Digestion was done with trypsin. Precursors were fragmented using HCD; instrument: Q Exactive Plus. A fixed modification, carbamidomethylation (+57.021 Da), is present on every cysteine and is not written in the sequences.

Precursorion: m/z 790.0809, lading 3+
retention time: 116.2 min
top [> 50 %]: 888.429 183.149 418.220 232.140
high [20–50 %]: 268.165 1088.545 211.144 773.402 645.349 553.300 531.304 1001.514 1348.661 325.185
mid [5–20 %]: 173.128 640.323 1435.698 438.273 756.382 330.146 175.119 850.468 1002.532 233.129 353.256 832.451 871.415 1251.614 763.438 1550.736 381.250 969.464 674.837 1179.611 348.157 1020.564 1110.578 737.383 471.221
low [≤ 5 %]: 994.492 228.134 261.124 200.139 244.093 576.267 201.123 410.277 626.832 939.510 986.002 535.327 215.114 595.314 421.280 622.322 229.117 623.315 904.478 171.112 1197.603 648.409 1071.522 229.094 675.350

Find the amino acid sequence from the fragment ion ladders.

The precursor has m/z 790.0809 and charge 3+, which gives a neutral mass of 2367.221 Da.

The y ladder begins at 19.018 (water plus a proton) and is read from the C-terminus:
y1 175.119: +156.101 = R
y2 232.140: +57.021 = G
y3 418.220: +186.080 = W
y4 531.304: +113.084 = L/I
y5 645.349: +114.045 = N
y6 773.402: +128.053 = Q
y7 888.429: +115.027 = D
y8 1001.514: +113.085 = L/I
y9 1088.545: +87.031 = S
y10 1251.614: +163.069 = Y
y11 1348.661: +97.047 = P
y12 1435.698: +87.037 = S
y13 1550.736: +115.038 = D
Interval from the last y ion to the full peptide (MH+): 817.49 = a gap that this step does not resolve

b ions in order from the N-terminus, measured from a proton (1.007):
b2 171.112: +170.105 = a gap that could be A + V, or G + L/I
b3 268.165: +97.053 = P
b4 381.250: +113.085 = L/I
b? 1020.564: +639.314 = a gap that this step does not resolve

Joining the ladders at b 381.250 and y 1550.736: 437.25 = a gap that this step does not resolve

These singly charged ions give only part of the sequence: [170.105]PL[437.25]DSPYSLDQNLWGR. Leu and Ile weigh the same, so both are written L.

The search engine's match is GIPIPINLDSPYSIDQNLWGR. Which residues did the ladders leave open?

170.105 = GI (calculated 170.106)
437.25 = PINL (calculated 437.264)
Calculated mass 2367.222 Da; observed 2367.221 Da.

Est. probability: 99%
Fragment ions:
| m/z | ion |
|---|---|
| 175.119 | y1 +R |
| 232.140 | y2 +G |
| 418.220 | y3 +W |
| 531.304 | y4 +L |
| 645.349 | y5 +N |
| 773.402 | y6 +Q |
| 888.429 | y7 +D |
| 1001.514 | y8 +I |
| 1088.545 | y9 +S |
| 1251.614 | y10 +Y |
| 1348.661 | y11 +P |
| 674.837 | y11^2+ |
| 1435.698 | y12 +S |
| 1550.736 | y13 +D |
| 994.492 | y17^2+ |
| 171.112 | b2 +GI |
| 268.165 | b3 +P |
| 381.250 | b4 +I |
| 1020.564 | b10 |
| 215.114 | y2-NH3 |
| 756.382 | y6-NH3 |
| 871.415 | y7-NH3 |
| 1071.522 | y9-NH3 |
| 353.256 | a4 |
| 173.128 | internal SI-CO |
| 183.149 | internal IP-CO |
| 200.139 | internal IN-CO |
| 201.123 | internal SI |
| 211.144 | internal IP |
| 228.134 | internal IN |
| 229.117 | internal LD |
| 233.129 | internal PY-CO |
| 244.093 | internal DQ |
| 261.124 | internal PY |
| 325.185 | internal PIN |
| 330.146 | internal SPY-H2O |
| 348.157 | internal SPY |
| 421.280 | internal IPIP |
| 438.273 | internal IPIN |
| 471.221 | internal IDQN |
| 535.327 | internal PIPIN |
| 553.300 | internal PINLD |
| 576.267 | internal PYSID |
| 648.409 | internal PIPINL |